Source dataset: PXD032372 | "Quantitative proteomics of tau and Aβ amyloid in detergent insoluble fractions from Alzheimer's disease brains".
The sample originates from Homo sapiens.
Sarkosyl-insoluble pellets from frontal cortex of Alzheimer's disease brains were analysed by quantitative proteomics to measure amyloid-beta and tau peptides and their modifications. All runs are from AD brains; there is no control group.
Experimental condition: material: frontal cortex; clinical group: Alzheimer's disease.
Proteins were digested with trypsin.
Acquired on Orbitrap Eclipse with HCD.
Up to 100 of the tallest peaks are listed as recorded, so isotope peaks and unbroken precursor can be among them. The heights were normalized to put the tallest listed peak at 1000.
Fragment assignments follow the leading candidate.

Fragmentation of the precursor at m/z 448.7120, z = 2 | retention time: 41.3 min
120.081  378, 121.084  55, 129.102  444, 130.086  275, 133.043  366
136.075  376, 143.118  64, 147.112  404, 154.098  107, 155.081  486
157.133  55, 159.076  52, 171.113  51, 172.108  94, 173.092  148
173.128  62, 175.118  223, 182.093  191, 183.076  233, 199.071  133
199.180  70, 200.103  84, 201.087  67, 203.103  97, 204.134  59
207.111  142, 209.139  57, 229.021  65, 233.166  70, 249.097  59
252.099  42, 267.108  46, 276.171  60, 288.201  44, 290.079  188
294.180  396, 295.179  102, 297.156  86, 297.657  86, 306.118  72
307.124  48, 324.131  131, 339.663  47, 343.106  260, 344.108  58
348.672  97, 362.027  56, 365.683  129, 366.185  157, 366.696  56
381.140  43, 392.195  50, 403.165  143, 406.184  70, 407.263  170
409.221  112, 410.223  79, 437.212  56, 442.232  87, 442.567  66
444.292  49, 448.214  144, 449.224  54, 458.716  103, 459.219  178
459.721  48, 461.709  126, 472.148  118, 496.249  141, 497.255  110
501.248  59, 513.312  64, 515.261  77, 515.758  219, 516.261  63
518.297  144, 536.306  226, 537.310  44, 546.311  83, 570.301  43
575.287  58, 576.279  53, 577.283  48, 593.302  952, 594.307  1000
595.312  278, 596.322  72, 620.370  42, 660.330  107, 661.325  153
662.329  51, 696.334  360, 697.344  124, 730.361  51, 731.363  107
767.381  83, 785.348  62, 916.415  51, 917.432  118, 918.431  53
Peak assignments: 147.112 -> y1; 294.180 -> y2; 407.263 -> y3; 536.306 -> y4; 696.334 -> y5; 348.672 -> y5++; 201.087 -> b2; 129.102 -> y1-H2O; 130.086 -> y1-NH3; 276.171 -> y2-H2O; 518.297 -> y4-H2O; 339.663 -> y5-H2O++; 183.076 -> b2-H2O; 343.106 -> b3-H2O; 472.148 -> b4-H2O; 173.092 -> a2; 403.165 -> int C[Carbamidomethyl]EL; 120.081 -> immonium F; 133.043 -> immonium C(cam); 121.084 -> immonium F 13C; 344.108 -> b3-H2O 13C; 537.310 -> y4 13C
Proposed peptide: EAC[Carbamidomethyl]ELFK
Conf.: firm
Other candidates: none in contention
PTMs: carbamidomethylation on C3; Monoisotopic mass: 895.4110 Da; Share of listed intensity explained: 32%; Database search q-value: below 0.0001; Species: Homo sapiens; Neutral mass: 895.409 Da